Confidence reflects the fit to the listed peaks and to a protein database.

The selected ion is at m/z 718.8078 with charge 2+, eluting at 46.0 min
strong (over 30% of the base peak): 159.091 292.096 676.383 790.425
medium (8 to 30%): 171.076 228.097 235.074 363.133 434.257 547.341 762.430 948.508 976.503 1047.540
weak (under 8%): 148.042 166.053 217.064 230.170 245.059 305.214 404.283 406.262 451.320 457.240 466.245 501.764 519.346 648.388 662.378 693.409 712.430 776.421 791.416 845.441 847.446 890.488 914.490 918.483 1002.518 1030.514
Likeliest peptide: (tmtpro)-ELENWAGS(ph)M(ox), probability 0.99
PTMs: a TMTpro tag on the N-terminus, phosphorylation on S8 and oxidation on M9; Error: -0.3 ppm; Share of listed intensity explained: 78%; Backbone bonds with an ion: 7 of 8; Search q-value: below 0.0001; Organism: Homo sapiens; Measured neutral mass: 1435.601 Da
Labelled peaks:
- y_1-H2O, 148.042
- immonium W, 159.091
- y_1, 166.053
- y_2-H3PO4, 235.074
- y_3-H3PO4, 292.096
- whole tag, 305.214
- y_4-H3PO4, 363.133
- a_1, 406.262
- b_1, 434.257
- a_2, 519.346
- b_2, 547.341
- a_3, 648.388
- b_3, 676.383
- a_4, 762.430
- b_4, 790.425
- a_5, 948.508
- b_5, 976.503
- b_6-NH3, 1030.514
- b_6, 1047.540

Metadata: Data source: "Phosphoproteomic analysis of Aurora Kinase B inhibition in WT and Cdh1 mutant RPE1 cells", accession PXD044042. The sample under study is from Homo sapiens. Peptides were generated by digestion with trypsin. Measured on Orbitrap Eclipse (HCD).